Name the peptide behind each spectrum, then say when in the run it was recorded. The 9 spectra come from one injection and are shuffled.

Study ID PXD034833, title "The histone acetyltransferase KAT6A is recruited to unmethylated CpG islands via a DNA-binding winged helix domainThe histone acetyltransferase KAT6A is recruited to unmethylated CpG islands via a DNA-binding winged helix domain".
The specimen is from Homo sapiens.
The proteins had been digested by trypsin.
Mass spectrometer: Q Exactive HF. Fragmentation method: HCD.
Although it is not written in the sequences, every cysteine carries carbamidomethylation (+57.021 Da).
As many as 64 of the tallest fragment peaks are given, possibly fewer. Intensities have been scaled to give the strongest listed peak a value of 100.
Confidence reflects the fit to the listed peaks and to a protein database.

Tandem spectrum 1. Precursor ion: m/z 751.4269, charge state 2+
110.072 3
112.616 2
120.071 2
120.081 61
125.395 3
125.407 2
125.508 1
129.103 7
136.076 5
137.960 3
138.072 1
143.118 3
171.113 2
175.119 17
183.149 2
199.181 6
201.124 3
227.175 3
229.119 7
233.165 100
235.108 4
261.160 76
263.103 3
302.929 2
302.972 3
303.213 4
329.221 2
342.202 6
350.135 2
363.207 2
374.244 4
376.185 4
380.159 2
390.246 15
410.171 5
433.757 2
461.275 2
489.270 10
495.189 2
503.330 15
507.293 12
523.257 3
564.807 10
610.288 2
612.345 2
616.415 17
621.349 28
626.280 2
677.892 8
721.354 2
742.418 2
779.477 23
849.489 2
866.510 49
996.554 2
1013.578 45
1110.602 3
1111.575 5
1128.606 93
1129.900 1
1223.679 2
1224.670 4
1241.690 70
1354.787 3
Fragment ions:
mz,ion
120.081,immonium F
136.076,immonium Y
175.119,y1
199.181,int. LI-CO
201.124,int. LS
227.175,int. LI
229.119,int. ID
233.165,a2
235.108,int. FS
261.160,b2
263.103,int. DF
303.213,y2
329.221,int. LSK
342.202,int. LID
350.135,int. DFS
374.244,b3
376.185,int. IDF
390.246,y3
433.757,y7 2+
461.275,a4
489.270,b4
503.330,y4
507.293,y8 2+
564.807,y9 2+
612.345,y10-H2O 2+
616.415,y5
621.349,y10 2+
677.892,y11 2+
742.418,parent-H2O 2+
779.477,y6
849.489,y7-NH3
866.510,y7
996.554,y8-NH3
1013.578,y8
1110.602,y9-H2O
1111.575,y9-NH3
1128.606,y9
1223.679,y10-H2O
1224.670,y10-NH3
1241.690,y10
Match: FLIDFSYLLSKR
Reliability: confident, 99%
RT (min): 74.2

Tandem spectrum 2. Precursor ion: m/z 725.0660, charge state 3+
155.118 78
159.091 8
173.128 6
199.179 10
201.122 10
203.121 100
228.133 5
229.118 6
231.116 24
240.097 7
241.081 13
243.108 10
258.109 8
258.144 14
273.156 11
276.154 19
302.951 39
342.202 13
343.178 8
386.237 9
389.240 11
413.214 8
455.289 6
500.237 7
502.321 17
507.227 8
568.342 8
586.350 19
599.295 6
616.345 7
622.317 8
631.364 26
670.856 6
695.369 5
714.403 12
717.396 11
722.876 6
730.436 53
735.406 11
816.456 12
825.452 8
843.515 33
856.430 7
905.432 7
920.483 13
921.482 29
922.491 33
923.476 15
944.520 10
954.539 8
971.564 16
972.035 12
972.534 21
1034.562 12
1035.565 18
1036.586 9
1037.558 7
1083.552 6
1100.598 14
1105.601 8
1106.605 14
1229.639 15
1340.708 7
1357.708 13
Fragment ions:
mz,ion
173.128,int. TV-CO
201.122,int. TV
203.121,a2
228.133,int. VQ
229.118,int. VE
231.116,b2
240.097,int. QE-H2O
258.109,int. QE
258.144,y2-H2O
273.156,int. SGK
276.154,y2
342.202,int. IVE
386.237,int. SGKL
389.240,y3
500.237,int. EEQI
502.321,y4
616.345,b6
631.364,y5
670.856,y11-NH3 2+
717.396,b7
730.436,y6
816.456,b8
843.515,y7
944.520,b9
954.539,y8-NH3
971.564,y8
972.035,y17 2+
972.534,y17 2+ isotope
1037.558,y18 2+
1100.598,y9
1229.639,y10
1340.708,y11-NH3
1357.708,y11
Match: VMSGKLTVQEEQIVELIEK
Reliability: confident, 99%
RT (min): 70.6

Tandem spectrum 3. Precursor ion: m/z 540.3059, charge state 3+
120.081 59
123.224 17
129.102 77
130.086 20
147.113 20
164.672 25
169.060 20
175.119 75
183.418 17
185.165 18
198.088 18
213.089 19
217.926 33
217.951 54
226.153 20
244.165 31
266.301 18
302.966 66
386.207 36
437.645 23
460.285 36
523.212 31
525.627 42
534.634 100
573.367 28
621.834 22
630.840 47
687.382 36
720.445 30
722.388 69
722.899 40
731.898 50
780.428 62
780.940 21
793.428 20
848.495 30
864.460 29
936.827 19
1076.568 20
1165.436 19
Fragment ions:
mz,ion
120.081,immonium F
175.119,y1
386.207,b6 2+
460.285,y4
534.634,parent-NH3 3+
573.367,y5
621.834,b10-H2O 2+
630.840,b10 2+
687.382,b11 2+
720.445,y6
722.899,b12 2+
731.898,y12 2+
848.495,y7
Match: RTERVEQFLTIAR
Reliability: confident, 99%
RT (min): 51.8

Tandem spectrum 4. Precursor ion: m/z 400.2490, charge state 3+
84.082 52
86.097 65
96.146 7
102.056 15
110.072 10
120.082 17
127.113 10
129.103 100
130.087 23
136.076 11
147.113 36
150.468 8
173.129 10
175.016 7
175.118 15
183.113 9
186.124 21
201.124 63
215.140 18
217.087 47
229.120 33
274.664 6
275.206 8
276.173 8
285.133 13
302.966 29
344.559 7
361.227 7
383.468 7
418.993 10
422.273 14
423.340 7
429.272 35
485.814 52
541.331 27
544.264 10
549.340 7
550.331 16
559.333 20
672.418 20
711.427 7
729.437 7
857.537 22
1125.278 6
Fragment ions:
mz,ion
84.082,immonium K-NH3
86.097,immonium L/I
102.056,immonium E
110.072,immonium H
120.082,immonium F
129.103,y1-H2O
130.087,y1-NH3
147.113,y1
186.124,int. GK
201.124,a2
229.120,b2
275.206,y2
276.173,int. FK
285.133,int. HF
422.273,y3
429.272,y7 2+
485.814,y8 2+
541.331,y9-H2O 2+
550.331,y9 2+
559.333,y4
672.418,y5
857.537,y7
Match: VELGKIHFKK
Reliability: confident, 99%
RT (min): 37.5

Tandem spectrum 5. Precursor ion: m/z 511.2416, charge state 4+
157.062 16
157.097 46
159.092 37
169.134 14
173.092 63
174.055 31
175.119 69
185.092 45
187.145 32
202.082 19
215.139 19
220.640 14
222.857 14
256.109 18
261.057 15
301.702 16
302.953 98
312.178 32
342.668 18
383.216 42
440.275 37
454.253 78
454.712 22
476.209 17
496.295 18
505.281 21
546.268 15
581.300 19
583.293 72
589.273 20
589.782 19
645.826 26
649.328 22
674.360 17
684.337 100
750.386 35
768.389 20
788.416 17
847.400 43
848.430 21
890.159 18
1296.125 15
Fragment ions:
mz,ion
157.097,a2
159.092,immonium W
175.119,y1
185.092,b2
312.178,y2
342.668,y6 2+
383.216,y3
454.253,y4
454.712,b9 2+
583.293,y5
589.273,b11-H2O 2+
684.337,y6
847.400,y7
Match: SPGPSHPTFWTYTEAAHR
Reliability: confident, 99%
RT (min): 51.2

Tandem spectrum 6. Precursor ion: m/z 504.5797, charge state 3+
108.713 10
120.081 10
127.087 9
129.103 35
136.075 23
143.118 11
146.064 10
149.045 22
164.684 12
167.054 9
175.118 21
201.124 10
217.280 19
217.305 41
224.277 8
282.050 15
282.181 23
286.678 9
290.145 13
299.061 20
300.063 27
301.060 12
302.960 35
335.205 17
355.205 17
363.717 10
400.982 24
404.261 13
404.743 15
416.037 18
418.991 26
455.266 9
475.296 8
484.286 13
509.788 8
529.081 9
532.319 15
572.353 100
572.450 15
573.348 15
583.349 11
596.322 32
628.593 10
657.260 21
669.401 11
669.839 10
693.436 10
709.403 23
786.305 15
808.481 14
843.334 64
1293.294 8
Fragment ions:
mz,ion
146.064,a1
175.118,y1
286.678,y5 2+
335.205,y6 2+
355.205,y7-NH3 2+
363.717,y7 2+
404.261,y3
475.296,y4
572.353,y5
657.260,b5
669.401,y6
669.839,y12 2+
709.403,y7-NH3
786.305,b6
843.334,b7
Match: (+42.01)-MDRPDEGPPAKTR
Reliability: confident, 99%
RT (min): 36.5

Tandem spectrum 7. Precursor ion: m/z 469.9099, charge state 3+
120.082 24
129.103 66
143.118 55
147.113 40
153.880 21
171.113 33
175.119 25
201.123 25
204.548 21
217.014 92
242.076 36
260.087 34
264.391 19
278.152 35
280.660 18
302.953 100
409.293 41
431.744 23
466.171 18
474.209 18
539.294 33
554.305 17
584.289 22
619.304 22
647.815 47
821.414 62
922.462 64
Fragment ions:
mz,ion
129.103,y1-H2O
143.118,a2
147.113,y1
171.113,b2
242.076,int. GSD-H2O
260.087,int. GSD
278.152,y2
619.304,y11 2+
647.815,y12 2+
821.414,y7
922.462,y8
Match: LGSDLTSAQKEMK
Reliability: confident, 99%
RT (min): 41.2

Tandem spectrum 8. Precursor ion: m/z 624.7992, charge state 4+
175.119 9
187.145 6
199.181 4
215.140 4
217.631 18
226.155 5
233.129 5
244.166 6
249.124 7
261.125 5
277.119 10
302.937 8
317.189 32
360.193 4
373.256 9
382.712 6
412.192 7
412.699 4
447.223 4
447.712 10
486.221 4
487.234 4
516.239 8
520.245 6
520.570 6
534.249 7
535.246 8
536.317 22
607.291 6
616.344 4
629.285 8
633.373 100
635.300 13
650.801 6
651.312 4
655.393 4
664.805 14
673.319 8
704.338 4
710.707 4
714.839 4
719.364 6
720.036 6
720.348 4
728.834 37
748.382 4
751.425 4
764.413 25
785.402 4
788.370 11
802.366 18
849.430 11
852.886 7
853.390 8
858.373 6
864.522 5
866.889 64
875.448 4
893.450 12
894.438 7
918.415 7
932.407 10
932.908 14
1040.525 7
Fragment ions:
mz,ion
175.119,y1
233.129,int. PY-CO
249.124,int. FE-CO
261.125,int. PY
277.119,int. FE
317.189,y5 2+
360.193,int. PYV
373.256,y3
382.712,y6 2+
486.221,b12 3+
516.239,b8 2+
535.246,b13 3+
536.317,y4
616.344,y5-NH3
629.285,b10 2+
633.373,y5
664.805,b11 2+
728.834,b12 2+
764.413,y6
802.366,b13 2+
858.373,b14-NH3 2+
866.889,b14 2+
875.448,y7-H2O
893.450,y7
932.407,b15 2+
932.908,b15 2+ isotope
1040.525,y8
Match: ACREKDRDPEAQFEMPYVVR
Reliability: confident, 99%
RT (min): 53.6

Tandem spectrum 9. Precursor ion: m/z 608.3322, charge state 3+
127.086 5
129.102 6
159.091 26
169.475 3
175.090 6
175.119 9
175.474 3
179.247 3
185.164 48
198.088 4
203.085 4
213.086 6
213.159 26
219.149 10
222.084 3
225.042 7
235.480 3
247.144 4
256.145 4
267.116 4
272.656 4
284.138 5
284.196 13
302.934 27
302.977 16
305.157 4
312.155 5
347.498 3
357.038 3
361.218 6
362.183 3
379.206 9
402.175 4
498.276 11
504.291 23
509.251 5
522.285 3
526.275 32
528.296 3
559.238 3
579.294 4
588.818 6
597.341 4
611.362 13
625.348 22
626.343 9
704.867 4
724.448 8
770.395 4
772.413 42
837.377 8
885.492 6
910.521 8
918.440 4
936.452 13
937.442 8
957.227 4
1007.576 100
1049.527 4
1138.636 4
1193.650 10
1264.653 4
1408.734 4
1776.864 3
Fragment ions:
mz,ion
159.091,immonium W
175.090,int. AM-CO
175.119,y1
185.164,a2
203.085,int. AM
213.159,b2
256.145,int. WP-CO
284.138,int. WP
284.196,b3
361.218,y3
402.175,int. GSAW
498.276,y4
504.291,y8 2+
588.818,y9-NH3 2+
611.362,y5
704.867,y12 2+
724.448,y6
770.395,y13 2+
910.521,y7
1007.576,y8
1193.650,y9
1408.734,y12
Match: LVAMGSAWPWLLHSVR
Reliability: confident, 99%
Further peaks fit a co-eluting peptide: MYKTTPDVIFVFGFR (3+), giving y3 379.206, y4 526.275, y6 772.413, b7 837.377, y7 885.492, b8 936.452, b9 1049.527
RT (min): 72.5